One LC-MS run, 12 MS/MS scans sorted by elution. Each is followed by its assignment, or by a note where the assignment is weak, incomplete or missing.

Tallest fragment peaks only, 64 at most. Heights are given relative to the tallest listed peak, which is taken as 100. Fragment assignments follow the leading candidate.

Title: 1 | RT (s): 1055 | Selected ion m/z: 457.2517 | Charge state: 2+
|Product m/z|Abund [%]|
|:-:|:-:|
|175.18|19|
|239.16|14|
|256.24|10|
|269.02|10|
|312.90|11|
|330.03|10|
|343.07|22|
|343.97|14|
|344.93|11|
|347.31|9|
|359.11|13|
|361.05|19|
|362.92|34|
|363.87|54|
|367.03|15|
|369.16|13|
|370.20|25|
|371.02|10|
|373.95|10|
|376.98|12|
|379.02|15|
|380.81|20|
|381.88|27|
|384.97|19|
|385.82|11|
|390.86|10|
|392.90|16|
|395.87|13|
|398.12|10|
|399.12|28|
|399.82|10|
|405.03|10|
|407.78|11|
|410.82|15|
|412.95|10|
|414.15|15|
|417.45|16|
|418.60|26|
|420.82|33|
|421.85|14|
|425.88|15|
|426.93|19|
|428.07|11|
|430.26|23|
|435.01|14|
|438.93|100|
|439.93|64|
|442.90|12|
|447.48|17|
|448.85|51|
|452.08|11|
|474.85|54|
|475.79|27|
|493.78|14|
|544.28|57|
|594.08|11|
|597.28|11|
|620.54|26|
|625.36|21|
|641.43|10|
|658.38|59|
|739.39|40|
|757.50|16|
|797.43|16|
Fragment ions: 175.18 = y1+, 544.28 = y5+, 658.38 = y6+, 407.78 = y7++, 256.24 = b2+, 370.20 = b3+, 625.36 = b6+, 739.39 = b7+, 430.26 = y4-NH3+, 797.43 = y7-NH3+, 239.16 = b2-NH3+
Best hit: VRNPSANR
ID confidence: probable
Alternative assignments: none close
Modified residues: none
Monoisotopic mass: 912.4890 Da
Residues whose order the peaks leave open: P4-A6

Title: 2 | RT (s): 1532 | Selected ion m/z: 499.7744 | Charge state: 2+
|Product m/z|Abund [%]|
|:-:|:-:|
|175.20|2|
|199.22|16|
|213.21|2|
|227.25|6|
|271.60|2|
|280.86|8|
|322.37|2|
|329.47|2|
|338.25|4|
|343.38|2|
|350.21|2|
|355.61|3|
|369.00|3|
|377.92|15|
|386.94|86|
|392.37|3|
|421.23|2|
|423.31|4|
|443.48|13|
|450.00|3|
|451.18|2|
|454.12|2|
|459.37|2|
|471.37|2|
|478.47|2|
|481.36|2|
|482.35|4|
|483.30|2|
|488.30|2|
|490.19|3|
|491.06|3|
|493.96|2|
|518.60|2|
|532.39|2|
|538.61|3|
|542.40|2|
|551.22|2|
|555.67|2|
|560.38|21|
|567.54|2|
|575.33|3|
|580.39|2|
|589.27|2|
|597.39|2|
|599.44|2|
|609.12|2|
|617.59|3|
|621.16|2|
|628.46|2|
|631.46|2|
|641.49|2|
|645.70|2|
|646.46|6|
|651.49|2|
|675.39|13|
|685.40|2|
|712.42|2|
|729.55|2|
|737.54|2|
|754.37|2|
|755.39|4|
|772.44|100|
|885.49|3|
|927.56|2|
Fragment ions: 175.20 = y1+, 423.31 = y3+, 560.38 = y4+, 280.86 = y4++, 675.39 = y5+, 338.25 = y5++, 772.44 = y6+, 386.94 = y6++, 885.49 = y7+, 443.48 = y7++, 227.25 = b2+, 754.37 = y6-H2O+, 755.39 = y6-NH3+, 377.92 = y6-H2O++, 199.22 = a2+
Best hit: ILPDHTFR
ID confidence: confident
Alternative assignments: none close
Modified residues: none
Monoisotopic mass: 997.5345 Da
Residues whose order the peaks leave open: T6-F7

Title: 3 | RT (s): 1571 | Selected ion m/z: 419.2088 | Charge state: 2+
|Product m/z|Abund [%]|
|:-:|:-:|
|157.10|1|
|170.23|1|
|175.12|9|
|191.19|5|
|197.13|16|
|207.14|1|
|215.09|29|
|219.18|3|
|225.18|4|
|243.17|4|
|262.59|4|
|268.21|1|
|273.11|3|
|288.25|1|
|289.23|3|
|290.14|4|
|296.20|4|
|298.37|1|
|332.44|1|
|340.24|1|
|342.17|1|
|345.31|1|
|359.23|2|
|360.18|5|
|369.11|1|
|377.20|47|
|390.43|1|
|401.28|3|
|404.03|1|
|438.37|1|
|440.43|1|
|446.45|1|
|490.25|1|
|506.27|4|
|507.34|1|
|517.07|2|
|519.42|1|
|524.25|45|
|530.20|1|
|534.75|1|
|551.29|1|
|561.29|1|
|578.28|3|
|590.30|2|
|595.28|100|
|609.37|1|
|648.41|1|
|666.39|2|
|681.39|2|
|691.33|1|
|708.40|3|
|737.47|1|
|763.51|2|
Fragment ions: 175.12 = y1+, 290.14 = y2+, 377.20 = y3+, 524.25 = y4+, 262.59 = y4++, 595.28 = y5+, 708.40 = y6+, 243.17 = b2+, 273.11 = y2-NH3+, 359.23 = y3-H2O+, 360.18 = y3-NH3+, 506.27 = y4-H2O+, 578.28 = y5-NH3+, 289.23 = y5-H2O++, 225.18 = b2-H2O+, 296.20 = b3-H2O+, 215.09 = a2+, 507.34 = y4-H2O+ iso1
Best hit: EIAFSDR
ID confidence: confident
Alternative assignments: none close
Modified residues: none
Monoisotopic mass: 836.4028 Da
Residues whose order the peaks leave open: none

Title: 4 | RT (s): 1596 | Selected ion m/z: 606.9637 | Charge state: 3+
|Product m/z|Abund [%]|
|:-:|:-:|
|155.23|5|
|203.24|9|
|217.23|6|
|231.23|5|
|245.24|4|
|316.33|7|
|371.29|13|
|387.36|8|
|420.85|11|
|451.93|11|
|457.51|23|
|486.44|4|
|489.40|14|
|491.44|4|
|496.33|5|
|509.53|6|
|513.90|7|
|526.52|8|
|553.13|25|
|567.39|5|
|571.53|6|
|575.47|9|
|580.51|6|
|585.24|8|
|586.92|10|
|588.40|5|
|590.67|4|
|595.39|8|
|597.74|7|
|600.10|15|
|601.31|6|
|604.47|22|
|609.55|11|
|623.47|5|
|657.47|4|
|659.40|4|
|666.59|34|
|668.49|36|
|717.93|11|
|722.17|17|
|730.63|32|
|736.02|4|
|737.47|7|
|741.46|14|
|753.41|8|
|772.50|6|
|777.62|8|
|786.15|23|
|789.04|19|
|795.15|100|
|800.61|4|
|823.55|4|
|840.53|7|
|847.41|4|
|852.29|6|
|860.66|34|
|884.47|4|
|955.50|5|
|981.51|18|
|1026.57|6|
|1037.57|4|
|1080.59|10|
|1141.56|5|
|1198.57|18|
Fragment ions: 588.40 = y4+, 451.93 = y8++, 509.53 = y9++, 553.13 = y10++, 609.55 = y11++, 666.59 = y12++, 730.63 = y13++, 795.15 = y14++, 860.66 = y15++, 231.23 = b2+, 884.47 = y8-H2O+, 786.15 = y14-H2O++, 585.24 = b5-NH3+, 203.24 = a2+
Best hit: VMEQNLSDLSGGERQR
ID confidence: confident
Alternative assignments: none close
Modified residues: none
Monoisotopic mass: 1817.8690 Da
Residues whose order the peaks leave open: L9-G12, E13-R16

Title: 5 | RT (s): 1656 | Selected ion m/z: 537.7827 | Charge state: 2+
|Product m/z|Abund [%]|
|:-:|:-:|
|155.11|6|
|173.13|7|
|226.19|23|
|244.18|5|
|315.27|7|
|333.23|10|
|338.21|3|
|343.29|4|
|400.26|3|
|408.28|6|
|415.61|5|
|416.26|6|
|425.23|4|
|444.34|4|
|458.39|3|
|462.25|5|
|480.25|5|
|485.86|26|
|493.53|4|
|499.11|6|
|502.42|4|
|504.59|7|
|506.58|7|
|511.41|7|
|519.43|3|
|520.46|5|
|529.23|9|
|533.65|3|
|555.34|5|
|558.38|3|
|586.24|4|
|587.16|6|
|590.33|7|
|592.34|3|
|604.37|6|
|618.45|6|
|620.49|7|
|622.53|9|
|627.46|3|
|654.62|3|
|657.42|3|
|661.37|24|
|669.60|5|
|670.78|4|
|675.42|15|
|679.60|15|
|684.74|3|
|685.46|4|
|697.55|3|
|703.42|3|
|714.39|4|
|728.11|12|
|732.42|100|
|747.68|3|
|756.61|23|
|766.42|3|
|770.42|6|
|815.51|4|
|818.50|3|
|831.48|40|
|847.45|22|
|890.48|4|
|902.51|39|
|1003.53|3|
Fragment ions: 333.23 = y2+, 462.25 = y3+, 618.45 = y5+, 675.42 = y6+, 338.21 = y6++, 732.42 = y7+, 831.48 = y8+, 416.26 = y8++, 902.51 = y9+, 1003.53 = y10+, 173.13 = b2+, 244.18 = b3+, 343.29 = b4+, 400.26 = b5+, 444.34 = y3-H2O+, 657.42 = y6-H2O+, 155.11 = b2-H2O+, 226.19 = b3-H2O+
Best hit: ATAVGGGVEWK
ID confidence: confident
Alternative assignments: none close
Modified residues: none
Monoisotopic mass: 1073.5506 Da
Residues whose order the peaks leave open: G7-V8, W10-K11

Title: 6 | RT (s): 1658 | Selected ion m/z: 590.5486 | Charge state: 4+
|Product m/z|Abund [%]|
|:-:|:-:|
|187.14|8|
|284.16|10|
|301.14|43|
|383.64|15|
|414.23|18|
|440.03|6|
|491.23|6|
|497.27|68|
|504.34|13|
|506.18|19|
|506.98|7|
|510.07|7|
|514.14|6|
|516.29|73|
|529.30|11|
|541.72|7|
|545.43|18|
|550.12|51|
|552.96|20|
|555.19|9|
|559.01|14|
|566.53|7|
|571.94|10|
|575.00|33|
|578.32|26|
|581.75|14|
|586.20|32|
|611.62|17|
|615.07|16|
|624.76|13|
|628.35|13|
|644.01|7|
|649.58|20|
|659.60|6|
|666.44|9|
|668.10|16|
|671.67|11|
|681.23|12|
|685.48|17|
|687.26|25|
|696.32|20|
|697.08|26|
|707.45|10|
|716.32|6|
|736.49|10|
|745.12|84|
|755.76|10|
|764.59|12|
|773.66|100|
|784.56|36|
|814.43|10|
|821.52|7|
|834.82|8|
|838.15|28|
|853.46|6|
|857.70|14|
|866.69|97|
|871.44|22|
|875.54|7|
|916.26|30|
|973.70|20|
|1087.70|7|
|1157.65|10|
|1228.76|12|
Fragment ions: 575.00 = y9++, 624.76 = y10++, 668.10 = y11++, 696.32 = y12++, 745.12 = y13++, 497.27 = y13+++, 773.66 = y14++, 516.29 = y14+++, 838.15 = y15++, 866.69 = y16++, 578.32 = y16+++, 916.26 = y17++, 973.70 = y18++, 649.58 = y18+++, 301.14 = b2+, 414.23 = b3+, 529.30 = b4+, 628.35 = b5+, 685.48 = b6+, 814.43 = b7+, 871.44 = b8+, 764.59 = y14-H2O++, 853.46 = b8-H2O+, 504.34 = b10-H2O++, 687.26 = y19+++ or y12-H2O++, 586.20 = p-H2O++++
Best hit: YHLDVGEGPGSVHHMVALRER
ID confidence: confident
Alternative assignments: none close
Modified residues: none
Monoisotopic mass: 2358.1651 Da
Residues whose order the peaks leave open: Y1-H2, H13-R21

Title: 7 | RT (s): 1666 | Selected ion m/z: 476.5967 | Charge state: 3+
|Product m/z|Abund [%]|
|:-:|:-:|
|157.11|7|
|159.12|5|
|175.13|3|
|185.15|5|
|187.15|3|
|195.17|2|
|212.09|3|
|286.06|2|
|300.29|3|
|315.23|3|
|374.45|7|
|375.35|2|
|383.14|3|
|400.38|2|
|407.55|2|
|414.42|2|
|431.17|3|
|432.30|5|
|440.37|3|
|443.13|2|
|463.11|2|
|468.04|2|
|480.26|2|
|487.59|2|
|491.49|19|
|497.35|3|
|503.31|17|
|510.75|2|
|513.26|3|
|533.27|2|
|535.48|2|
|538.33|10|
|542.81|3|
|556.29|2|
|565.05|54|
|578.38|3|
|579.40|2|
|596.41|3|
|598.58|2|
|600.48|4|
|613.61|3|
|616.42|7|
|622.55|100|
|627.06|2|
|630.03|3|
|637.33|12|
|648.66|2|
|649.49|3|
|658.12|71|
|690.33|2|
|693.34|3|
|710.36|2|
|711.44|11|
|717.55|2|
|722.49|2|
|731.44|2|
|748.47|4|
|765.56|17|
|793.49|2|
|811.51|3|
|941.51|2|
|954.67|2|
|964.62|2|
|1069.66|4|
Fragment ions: 175.13 = y1+, 513.26 = y4+, 711.44 = y6+, 491.49 = y9++, 565.05 = y10++, 622.55 = y11++, 658.12 = y12++, 185.15 = b2+, 300.29 = b3+, 596.41 = y5-H2O+
Best hit: LADFGGRPTPLQR
ID confidence: confident
Alternative assignments: none close
Modified residues: none
Monoisotopic mass: 1426.7681 Da
Residues whose order the peaks leave open: G5-R7, P8-T9, P10-Q12

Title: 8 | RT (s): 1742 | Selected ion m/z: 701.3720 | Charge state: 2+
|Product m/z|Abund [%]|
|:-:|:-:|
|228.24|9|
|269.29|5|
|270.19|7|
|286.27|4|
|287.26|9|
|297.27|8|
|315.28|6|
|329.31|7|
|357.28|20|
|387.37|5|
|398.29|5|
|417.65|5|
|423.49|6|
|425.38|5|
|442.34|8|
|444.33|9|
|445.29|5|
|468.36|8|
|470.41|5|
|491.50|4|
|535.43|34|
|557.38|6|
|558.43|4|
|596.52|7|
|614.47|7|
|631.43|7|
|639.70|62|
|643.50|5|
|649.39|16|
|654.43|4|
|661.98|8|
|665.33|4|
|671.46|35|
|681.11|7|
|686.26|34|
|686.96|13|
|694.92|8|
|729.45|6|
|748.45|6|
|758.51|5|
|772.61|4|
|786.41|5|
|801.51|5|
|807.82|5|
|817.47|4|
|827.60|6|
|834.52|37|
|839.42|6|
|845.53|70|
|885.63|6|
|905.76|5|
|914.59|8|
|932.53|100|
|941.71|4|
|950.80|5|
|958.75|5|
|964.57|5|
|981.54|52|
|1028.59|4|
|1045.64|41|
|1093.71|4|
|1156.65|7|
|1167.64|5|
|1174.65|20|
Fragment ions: 535.43 = y4+, 649.39 = y5+, 748.45 = y6+, 845.53 = y7+, 932.53 = y8+, 1045.64 = y9+, 1174.65 = y10+, 228.24 = b3+, 357.28 = b4+, 470.41 = b5+, 557.38 = b6+, 654.43 = b7+, 964.57 = b10+, 631.43 = y5-H2O+, 914.59 = y8-H2O+, 1028.59 = y9-NH3+, 1156.65 = y10-H2O+, 329.31 = a4+, 442.34 = a5+
Best hit: AGVEISPVNPQYK
ID confidence: confident
Alternative assignments: none close
Modified residues: none
Monoisotopic mass: 1400.7300 Da
Residues whose order the peaks leave open: A1-V3, Q11-K13

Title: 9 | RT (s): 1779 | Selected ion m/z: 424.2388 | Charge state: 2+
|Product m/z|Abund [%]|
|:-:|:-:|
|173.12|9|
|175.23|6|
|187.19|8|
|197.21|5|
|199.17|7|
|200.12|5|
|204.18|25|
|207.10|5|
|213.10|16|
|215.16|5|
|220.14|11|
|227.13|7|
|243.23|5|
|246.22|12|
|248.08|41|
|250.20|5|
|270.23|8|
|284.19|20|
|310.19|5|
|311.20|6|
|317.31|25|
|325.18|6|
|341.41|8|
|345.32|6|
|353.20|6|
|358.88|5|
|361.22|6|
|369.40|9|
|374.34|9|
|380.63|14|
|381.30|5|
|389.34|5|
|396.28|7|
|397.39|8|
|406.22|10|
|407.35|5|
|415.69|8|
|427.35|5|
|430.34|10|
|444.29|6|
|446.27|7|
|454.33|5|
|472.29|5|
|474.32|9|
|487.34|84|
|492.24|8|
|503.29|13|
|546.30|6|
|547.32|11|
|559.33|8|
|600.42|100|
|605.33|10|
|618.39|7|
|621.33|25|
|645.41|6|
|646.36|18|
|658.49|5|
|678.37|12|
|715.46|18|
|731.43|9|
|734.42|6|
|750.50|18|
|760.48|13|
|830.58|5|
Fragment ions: 204.18 = y2+, 317.31 = y3+, 430.34 = y4+, 487.34 = y5+, 600.42 = y6+, 760.48 = y7+, 248.08 = b2+, 361.22 = b3+, 187.19 = y2-NH3+, 220.14 = a2+, 503.29 = a5+
Best hit: SC[+57.0215]IGLLGK
ID confidence: probable
Alternative assignments: none close
Modified residues: carbamidomethylation on C2
Monoisotopic mass: 846.4633 Da
Residues whose order the peaks leave open: G7-K8

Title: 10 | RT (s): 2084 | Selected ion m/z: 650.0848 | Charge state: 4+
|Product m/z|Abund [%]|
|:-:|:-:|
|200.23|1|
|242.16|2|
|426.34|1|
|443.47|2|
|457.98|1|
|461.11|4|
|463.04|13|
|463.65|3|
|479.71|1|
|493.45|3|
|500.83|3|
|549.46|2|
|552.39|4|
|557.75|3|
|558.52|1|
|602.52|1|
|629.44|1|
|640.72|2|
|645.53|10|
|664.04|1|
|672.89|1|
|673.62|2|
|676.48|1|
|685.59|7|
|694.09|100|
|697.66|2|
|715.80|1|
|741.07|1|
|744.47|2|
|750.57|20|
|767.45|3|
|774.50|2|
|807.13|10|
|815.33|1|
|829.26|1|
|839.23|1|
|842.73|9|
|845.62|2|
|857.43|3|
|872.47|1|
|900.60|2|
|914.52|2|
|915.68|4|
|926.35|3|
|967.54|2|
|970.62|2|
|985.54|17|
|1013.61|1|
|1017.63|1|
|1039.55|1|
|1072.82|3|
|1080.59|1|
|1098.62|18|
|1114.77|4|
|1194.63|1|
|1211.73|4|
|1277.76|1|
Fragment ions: 461.11 = y5+, 552.39 = y10++, 645.53 = y11++, 694.09 = y12++, 463.04 = y12+++, 750.57 = y13++, 1072.82 = y19++, 1098.62 = b10+, 1211.73 = b11+
Best hit: LKPDPETFAVLPWQNREDGASAR
ID confidence: probable
Alternative assignments: none close
Modified residues: none
Monoisotopic mass: 2596.3034 Da
Residues whose order the peaks leave open: L1-D4, P5-V10, Q14-D18, G19-R23

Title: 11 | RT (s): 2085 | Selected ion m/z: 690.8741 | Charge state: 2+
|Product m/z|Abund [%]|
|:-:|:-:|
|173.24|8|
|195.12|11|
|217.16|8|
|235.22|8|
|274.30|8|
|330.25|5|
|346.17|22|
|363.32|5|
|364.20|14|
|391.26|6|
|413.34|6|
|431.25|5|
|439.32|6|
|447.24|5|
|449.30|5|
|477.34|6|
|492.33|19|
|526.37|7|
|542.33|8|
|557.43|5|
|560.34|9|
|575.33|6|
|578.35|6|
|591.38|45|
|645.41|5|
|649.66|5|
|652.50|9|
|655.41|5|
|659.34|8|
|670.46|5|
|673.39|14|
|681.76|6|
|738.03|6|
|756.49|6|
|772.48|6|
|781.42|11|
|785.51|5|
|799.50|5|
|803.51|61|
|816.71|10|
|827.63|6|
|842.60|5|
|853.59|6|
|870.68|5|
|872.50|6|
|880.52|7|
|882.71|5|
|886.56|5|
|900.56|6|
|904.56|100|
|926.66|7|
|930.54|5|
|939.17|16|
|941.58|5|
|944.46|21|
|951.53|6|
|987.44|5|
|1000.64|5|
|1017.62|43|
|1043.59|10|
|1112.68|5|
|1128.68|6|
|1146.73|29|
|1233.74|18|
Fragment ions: 391.26 = y3+, 492.33 = y4+, 591.38 = y5+, 803.51 = y7+, 904.56 = y8+, 1017.62 = y9+, 1146.73 = y10+, 1233.74 = y11+, 235.22 = b2+, 364.20 = b3+, 477.34 = b4+, 578.35 = b5+, 785.51 = y7-H2O+, 886.56 = y8-H2O+, 1000.64 = y9-NH3+, 1128.68 = y10-H2O+, 217.16 = b2-H2O+, 346.17 = b3-H2O+, 560.34 = b5-H2O+, 772.48 = b7-H2O+, 449.30 = a4+, 673.39 = b6-H2O+ or y6-NH3+
Best hit: FSELTLVVTSER
ID confidence: confident
Alternative assignments: none close
Modified residues: none
Monoisotopic mass: 1379.7296 Da
Residues whose order the peaks leave open: L6-V7, S10-R12

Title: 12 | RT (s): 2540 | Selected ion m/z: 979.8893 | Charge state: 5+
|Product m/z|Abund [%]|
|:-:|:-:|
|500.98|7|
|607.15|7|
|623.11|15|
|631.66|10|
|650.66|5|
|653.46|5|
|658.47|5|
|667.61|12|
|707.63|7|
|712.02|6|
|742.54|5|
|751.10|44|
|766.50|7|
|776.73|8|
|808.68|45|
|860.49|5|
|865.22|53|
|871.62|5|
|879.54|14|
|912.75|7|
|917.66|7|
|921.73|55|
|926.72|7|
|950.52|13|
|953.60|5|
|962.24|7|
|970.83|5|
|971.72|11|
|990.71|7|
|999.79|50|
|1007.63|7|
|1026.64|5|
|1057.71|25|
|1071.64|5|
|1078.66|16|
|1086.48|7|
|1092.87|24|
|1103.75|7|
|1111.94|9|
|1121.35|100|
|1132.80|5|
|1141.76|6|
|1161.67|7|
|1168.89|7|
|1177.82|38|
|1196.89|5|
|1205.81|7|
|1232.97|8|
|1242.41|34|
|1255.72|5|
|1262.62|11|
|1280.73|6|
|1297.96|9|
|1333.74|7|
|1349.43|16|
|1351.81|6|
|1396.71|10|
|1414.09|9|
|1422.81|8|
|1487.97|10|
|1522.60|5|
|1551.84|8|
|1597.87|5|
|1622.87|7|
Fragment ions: nothing assigned
Best hit: no peptide assigned

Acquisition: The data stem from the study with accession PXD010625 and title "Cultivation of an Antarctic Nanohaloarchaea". The study cultivates the Antarctic nanohaloarchaeon Candidatus Nanohaloarchaeum antarcticus and shows it depends on the haloarchaeal host Halorubrum lacusprofundi. Proteomics of an enrichment co-culture rich in the nanohaloarchaeon assessed its metabolic pathways and the very large SPEARE protein. Protein from one culture was separated by gel electrophoresis into molecular-weight slices, and each slice was analysed. The proteins underwent trypsin digestion. Recorded on Orbitrap Fusion Lumos. Fragment tolerance: 0.5 m/z.